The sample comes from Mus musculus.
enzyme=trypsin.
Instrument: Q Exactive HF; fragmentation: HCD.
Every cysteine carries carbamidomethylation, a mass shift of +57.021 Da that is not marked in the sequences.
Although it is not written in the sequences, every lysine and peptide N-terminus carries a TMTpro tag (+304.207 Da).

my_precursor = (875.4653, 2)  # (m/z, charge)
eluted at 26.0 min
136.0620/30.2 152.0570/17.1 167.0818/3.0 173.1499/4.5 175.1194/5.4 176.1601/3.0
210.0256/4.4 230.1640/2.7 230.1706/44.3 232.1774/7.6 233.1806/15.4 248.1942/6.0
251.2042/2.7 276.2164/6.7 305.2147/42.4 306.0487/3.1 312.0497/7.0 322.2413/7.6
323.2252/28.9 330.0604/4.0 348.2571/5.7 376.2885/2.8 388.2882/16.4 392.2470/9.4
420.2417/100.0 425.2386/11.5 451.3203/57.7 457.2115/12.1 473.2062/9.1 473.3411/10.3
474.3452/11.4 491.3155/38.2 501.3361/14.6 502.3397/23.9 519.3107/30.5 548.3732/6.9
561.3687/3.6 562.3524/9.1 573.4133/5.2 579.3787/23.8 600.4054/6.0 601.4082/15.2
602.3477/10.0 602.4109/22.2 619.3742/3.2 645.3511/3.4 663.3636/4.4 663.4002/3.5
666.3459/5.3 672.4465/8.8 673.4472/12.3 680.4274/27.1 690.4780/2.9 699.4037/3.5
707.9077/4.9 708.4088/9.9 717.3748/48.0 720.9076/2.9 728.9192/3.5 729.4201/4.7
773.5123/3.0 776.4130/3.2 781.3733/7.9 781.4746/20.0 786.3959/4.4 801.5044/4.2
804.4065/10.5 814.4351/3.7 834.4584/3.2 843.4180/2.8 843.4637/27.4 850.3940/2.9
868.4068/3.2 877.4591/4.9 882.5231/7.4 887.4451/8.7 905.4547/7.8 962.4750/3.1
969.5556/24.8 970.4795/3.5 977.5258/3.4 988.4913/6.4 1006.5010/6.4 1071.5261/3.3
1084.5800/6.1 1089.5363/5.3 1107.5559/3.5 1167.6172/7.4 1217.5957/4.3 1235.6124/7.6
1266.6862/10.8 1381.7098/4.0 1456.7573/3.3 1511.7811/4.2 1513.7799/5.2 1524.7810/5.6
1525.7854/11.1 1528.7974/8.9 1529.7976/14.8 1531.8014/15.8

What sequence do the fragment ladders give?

The uncharged mass of the precursor at m/z 875.4653 (2+) is 1748.916 Da.

y ions read from the C-terminal end; the starting point is water plus a proton (19.018):
y1 451.3203: +432.3025 = K(+304.21)
y2 579.3787: +128.0584 = Q
y3 680.4274: +101.0487 = T
y4 781.4746: +101.0472 = T
y5 882.5231: +101.0485 = T
y6 969.5556: +87.0325 = S
y7 1084.5800: +115.0244 = D
Step from the final y ion to the whole peptide (MH+): 665.34 = a gap that this step does not resolve

b ions read from the N-terminal end; the starting point is a proton (1.007):
b1 420.2417: +419.2344 = D with the terminal +304.21
b2 519.3107: +99.0690 = V
b3 666.3459: +147.0352 = M(+15.99)
b4 781.3733: +115.0274 = D
b5 868.4068: +87.0335 = S

Assigned peptide DVM(+15.99)DSTTTQK, theoretical mass 1748.911 Da.

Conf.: 0.99
Labelled peaks: 305.21 whole tag, 392.25 a1, 420.24 b1, 451.32 y1, 491.32 a2, 519.31 b2, 561.37 y2-H2O, 562.35 y2-NH3, 579.38 y2, 602.35 b3-CH4SO, 663.40 y3-NH3, 666.35 b3, 680.43 y3, 717.37 b4-CH4SO, 781.37 b4, 781.47 y4, 804.41 b5-CH4SO, 843.46 prec-CH4SO(2+), 850.39 b5-H2O, 868.41 b5, 882.52 y5, 905.45 b6-CH4SO, 969.56 y6, 1006.50 b7-CH4SO, 1084.58 y7, 1107.56 b8-CH4SO, 1167.62 y8-CH4SO, 1235.61 b9-CH4SO, 1266.69 y9-CH4SO